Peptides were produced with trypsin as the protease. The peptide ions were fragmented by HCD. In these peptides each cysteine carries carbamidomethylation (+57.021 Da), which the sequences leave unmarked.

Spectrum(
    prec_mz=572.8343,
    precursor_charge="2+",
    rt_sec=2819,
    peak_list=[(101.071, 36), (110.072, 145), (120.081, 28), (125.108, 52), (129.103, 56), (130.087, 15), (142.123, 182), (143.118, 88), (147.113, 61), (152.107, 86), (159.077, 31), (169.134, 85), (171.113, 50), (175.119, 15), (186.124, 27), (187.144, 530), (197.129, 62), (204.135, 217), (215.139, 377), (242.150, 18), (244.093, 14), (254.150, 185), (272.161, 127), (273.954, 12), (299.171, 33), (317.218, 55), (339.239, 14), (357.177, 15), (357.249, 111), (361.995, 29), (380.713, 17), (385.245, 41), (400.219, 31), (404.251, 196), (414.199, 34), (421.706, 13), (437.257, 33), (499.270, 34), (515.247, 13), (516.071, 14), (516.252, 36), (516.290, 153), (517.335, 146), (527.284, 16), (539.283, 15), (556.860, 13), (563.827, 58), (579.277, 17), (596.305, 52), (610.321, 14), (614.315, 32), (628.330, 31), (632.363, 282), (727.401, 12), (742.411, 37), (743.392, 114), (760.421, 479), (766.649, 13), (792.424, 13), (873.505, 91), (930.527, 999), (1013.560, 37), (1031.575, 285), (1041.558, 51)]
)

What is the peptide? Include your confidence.
LTGLQDISIGK
Certainty: near certain, 99%

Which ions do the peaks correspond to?
101.071 [immonium Q]; 129.103 [y1-18]; 130.087 [y1-17]; 143.118 [int(GL-28)]; 147.113 [y1]; 159.077 [int(TG)]; 171.113 [int(GL)]; 186.124 [y2-18]; 187.144 [a2]; 197.129 [b2-18]; 204.135 [y2]; 215.139 [b2]; 242.150 [int(LQ)]; 244.093 [int(QD)]; 254.150 [b3-18]; 272.161 [b3]; 299.171 [int(GLQ)]; 317.218 [y3]; 357.177 [int(LQD)]; 357.249 [a4]; 380.713 [y7^2+]; 385.245 [b4]; 400.219 [int(TGLQ)]; 404.251 [y4]; 414.199 [int(GLQD)]; 437.257 [y8^2+]; 516.290 [y10^2+]; 517.335 [y5]; 563.827 [precursor-18^2+]; 610.321 [b6-18]; 628.330 [b6]; 632.363 [y6]; 742.411 [y7-18]; 743.392 [y7-17]; 760.421 [y7]; 873.505 [y8]; 930.527 [y9]; 1013.560 [y10-18]; 1031.575 [y10]

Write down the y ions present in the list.
y1, y2, y3, y4, y5, y6, y7, y8, y9 and y10.

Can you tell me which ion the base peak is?
m/z 930.527 is identified as y9, representing the last 9 residues (GLQDISIGK), charge 1+.

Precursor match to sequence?
The m/z should be 572.8322 in theory, so the error is +3.6 ppm.